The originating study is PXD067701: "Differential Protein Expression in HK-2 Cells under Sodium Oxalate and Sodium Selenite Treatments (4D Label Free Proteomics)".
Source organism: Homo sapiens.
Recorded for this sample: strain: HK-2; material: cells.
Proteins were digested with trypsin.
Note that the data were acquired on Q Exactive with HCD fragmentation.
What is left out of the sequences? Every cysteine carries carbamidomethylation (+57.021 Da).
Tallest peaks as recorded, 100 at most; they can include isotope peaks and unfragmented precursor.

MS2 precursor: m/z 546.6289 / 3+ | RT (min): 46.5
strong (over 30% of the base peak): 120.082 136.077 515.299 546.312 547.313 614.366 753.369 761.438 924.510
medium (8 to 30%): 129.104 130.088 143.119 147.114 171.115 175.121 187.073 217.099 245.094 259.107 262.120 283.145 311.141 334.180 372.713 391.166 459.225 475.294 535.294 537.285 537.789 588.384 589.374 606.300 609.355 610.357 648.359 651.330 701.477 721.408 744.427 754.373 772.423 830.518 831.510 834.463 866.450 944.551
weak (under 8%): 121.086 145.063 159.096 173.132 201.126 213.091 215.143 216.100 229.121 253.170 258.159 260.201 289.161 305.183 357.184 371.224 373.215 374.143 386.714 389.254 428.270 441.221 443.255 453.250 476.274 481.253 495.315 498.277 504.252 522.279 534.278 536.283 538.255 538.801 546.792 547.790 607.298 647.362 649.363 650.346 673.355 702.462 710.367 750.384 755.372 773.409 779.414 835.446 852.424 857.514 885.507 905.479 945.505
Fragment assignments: 147.114 is y1 +K | 260.201 is y2 +L | 606.300 is y5 +GCE | 753.369 is y6 +F | 866.450 is y7 +L | 495.315 is b4 | 609.355 is b5 +N | 305.183 is b5++ | 772.423 is b6 +Y | 386.714 is b6++ | 885.507 is b7 +L | 443.255 is b7++ | 129.104 is y1-H2O | 130.088 is y1-NH3 | 253.170 is b2-NH3 | 175.121 is b3-H2O++ | 744.427 is a6 | 857.514 is a7 | 481.253 is internal YLFG | 120.082 is imm. F | 136.077 is imm. Y | 121.086 is imm. F isotope | 610.357 is b5 isotope | 754.373 is y6 isotope | 755.372 is y6 2nd isotope
Assignment: LRPQNYLFGCELK
Match confidence: 99%
Chemical formula: C74H116N20O20S | Monoisotopic mass: 1636.8395 Da | Bond coverage: 7 of 12 | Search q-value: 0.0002 | Protein: Nucleophosmin (NPM1, P06748) | Residues: 12-24 | Taxon: Homo sapiens | Residues the ladder does not order: L1-Q4, G9-E11